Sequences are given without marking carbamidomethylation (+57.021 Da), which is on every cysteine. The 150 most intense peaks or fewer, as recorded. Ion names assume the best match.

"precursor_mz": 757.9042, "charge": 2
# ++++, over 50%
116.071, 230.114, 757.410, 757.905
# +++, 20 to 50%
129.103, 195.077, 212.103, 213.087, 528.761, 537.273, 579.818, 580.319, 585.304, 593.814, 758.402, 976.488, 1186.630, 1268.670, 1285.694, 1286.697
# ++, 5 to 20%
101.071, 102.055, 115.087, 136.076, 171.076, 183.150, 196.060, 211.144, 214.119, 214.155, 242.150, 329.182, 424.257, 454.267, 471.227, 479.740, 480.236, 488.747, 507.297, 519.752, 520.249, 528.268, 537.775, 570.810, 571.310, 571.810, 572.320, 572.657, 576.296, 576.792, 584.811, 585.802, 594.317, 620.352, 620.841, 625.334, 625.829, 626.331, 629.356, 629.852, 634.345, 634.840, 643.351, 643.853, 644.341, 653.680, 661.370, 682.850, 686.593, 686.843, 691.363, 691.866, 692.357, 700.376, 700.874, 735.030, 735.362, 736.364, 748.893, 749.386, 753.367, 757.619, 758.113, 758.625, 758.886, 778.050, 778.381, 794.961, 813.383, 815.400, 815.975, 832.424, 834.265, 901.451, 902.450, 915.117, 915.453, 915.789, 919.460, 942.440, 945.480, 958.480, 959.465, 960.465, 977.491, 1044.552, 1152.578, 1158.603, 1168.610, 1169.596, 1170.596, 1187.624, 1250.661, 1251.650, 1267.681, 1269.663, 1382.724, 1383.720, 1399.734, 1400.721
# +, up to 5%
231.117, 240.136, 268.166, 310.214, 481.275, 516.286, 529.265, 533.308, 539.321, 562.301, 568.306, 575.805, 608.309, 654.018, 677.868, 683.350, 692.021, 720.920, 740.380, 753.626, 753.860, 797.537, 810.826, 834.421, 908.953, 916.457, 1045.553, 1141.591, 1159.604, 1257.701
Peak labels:
- a1, 101.071
- y1, 116.071
- Imm-Y, 136.076
- internal PL-CO, 183.150
- internal PL, 211.144
- y2-H2O, 212.103
- y2-NH3, 213.087
- internal VN, 214.119
- a2, 214.155
- y2, 230.114
- y2 isotope, 231.117
- b2, 242.150
- internal GPL, 268.166
- internal PLV, 310.214
- y3, 329.182
- y4-H2O, 424.257
- b9-H2O 2+, 479.740
- b9-NH3 2+, 480.236
- b9 2+, 488.747
- b4-NH3, 516.286
- b10-H2O 2+, 528.268
- b10-NH3 2+, 528.761
- b10-NH3 2+ isotope, 529.265
- b4, 533.308
- b10 2+, 537.273
- b10 2+ isotope, 537.775
- y5, 539.321
- b11-H2O 2+, 584.811
- b11-NH3 2+, 585.304
- b11-NH3 2+ isotope, 585.802
- b11 2+, 593.814
- b11 2+ isotope, 594.317
- b12-H2O 2+, 634.345
- b12 2+, 643.351
- b12 2+ isotope, 643.853
- b5-NH3, 644.341
- b5, 661.370
- b13-H2O 2+, 691.363
- b13-NH3 2+, 691.866
- b13 2+, 700.376
- b13 2+ isotope, 700.874
- parent-H2O 2+, 748.893
- parent-NH3 2+, 749.386
- parent 2+, 757.905
- parent 2+ isotope, 758.402
- b7-NH3, 815.400
- b7, 832.424
- b8-H2O, 901.451
- b8-H2O isotope, 902.450
- b8, 919.460
- b9-H2O, 958.480
- b9-NH3, 959.465
- b9-NH3 isotope, 960.465
- b9, 976.488
- b9 isotope, 977.491
- b11-H2O, 1168.610
- b11-NH3, 1169.596
- b11-NH3 isotope, 1170.596
- b11, 1186.630
- b11 isotope, 1187.624
- a12, 1257.701
- b12-H2O, 1267.681
- b12-NH3, 1268.670
- b12-NH3 isotope, 1269.663
- b12, 1285.694
- b12 isotope, 1286.697
- b13, 1399.734
Rank 1: QLKYQGNSGPLVNP
Posterior probability: 99%
Mods: none
Elemental formula: C67H107N19O21
Calculated monoisotopic mass: 1513.7889 Da
Precursor mass error: +3.3 ppm
Precursor neutral mass: 1513.794 Da
Residues whose order the peaks leave open: Q1-L2, K3-Y4, G6-N7

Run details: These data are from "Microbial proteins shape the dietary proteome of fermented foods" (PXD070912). Sample conditions: material: tempeh; extract: SDS lysate, S-Trap tryptic peptides. The protease used was trypsin. The instrument was Orbitrap Exploris 480, and the fragmentation method was HCD.